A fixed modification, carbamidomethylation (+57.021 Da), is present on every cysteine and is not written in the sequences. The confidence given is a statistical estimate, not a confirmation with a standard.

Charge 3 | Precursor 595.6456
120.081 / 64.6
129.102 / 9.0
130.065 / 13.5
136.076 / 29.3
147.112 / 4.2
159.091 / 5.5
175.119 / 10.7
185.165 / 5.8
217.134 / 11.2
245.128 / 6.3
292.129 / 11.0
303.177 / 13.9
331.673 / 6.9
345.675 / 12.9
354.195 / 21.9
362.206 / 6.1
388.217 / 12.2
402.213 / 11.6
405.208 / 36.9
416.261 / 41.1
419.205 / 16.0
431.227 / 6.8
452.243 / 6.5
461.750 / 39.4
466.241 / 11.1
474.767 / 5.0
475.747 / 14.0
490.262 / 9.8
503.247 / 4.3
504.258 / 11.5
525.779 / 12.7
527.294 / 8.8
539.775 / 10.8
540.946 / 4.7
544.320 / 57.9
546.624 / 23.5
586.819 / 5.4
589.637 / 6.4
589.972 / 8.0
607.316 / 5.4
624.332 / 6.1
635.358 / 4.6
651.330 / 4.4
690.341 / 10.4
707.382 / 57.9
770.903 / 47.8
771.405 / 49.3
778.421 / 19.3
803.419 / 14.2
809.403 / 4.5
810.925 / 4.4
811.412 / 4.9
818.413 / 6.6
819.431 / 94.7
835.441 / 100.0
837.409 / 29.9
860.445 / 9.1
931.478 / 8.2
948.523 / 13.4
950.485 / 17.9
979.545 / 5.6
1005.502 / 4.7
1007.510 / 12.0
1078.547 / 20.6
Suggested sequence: FPSRYWLGAYQLQR
Est. probability: 99%
Other candidates: n/a
Formula: C85H121N23O20 | Error: -0.5 ppm | Bonds covered: 11 of 13 | Residues the ladder does not order: S3-Y5
Fragment matches: 120.081 imm(F) | 136.076 imm(Y) | 159.091 imm(W) | 175.119 y1+ | 217.134 a2+ | 245.128 b2+ | 292.129 internal YQ | 303.177 y2+ | 354.195 y5++ | 416.261 y3+ | 419.205 b6++ | 474.767 y8++ | 475.747 b7++ | 504.258 b8++ | 527.294 y4-NH3+ | 539.775 b9++ | 544.320 y4+ | 546.624 y13+++ | 589.637 parent-H2O+++ | 589.972 parent-NH3+++ | 651.330 b5+ | 707.382 y5+ | 770.903 y12++ | 771.405 y12++ isotope | 778.421 y6+ | 803.419 internal PSRYWL | 809.403 a6+ | 810.925 y13-NH3++ | 818.413 y7-NH3+ | 819.431 y13++ | 835.441 y7+ | 837.409 b6+ | 948.523 y8+ | 950.485 b7+ | 1007.510 b8+ | 1078.547 b9+

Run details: Method used for fragmentation: HCD. The sample consists of synthetic peptides.